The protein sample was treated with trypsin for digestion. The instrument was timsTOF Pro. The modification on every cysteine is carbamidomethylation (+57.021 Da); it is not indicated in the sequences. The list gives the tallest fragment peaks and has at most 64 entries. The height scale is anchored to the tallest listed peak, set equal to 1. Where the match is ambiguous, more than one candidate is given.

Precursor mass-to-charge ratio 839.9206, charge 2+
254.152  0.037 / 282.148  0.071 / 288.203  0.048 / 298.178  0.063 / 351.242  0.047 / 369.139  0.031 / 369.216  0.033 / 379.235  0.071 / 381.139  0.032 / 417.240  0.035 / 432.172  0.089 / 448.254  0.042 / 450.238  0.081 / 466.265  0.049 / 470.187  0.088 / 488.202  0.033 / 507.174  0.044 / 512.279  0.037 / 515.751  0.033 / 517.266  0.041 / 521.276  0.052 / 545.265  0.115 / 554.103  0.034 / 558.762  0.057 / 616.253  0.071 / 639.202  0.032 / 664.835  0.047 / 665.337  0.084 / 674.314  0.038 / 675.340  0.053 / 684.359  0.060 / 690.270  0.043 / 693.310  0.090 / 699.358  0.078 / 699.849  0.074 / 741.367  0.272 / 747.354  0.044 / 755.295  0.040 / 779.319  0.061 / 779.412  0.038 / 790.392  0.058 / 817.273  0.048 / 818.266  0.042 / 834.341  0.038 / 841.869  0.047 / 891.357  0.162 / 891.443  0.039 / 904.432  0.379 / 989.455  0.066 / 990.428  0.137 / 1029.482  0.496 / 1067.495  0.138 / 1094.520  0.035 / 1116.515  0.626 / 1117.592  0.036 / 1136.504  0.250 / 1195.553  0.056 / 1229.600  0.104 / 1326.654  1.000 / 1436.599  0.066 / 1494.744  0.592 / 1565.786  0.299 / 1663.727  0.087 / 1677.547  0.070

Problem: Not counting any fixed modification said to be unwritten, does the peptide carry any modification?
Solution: Yes, the peptide bears acetylation on the N-terminus.

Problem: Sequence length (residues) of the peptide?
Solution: Length: 15 residues.

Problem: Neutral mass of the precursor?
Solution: Mass (neutral) 1677.827 Da, computed as (m/z − 1.00728) × 2.

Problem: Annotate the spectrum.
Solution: 1326.654 -> y11, 1116.515 -> y9, 1494.744 -> y13, 1029.482 -> y8, 1565.786 -> y14, 1229.600 -> y10, 450.238 -> b5, 699.358 -> y12²⁺, 282.148 -> b3, 379.235 -> int. PAPI, 298.178 -> int. PIS, 558.762 -> y9²⁺, 466.265 -> int. PAPIS, 288.203 -> y2, 254.152 -> a3, 417.240 -> y3, 369.216 -> int. APIS

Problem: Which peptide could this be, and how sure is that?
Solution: (ac)-AAPAPISPEEQEELR
Assignment confidence: 99%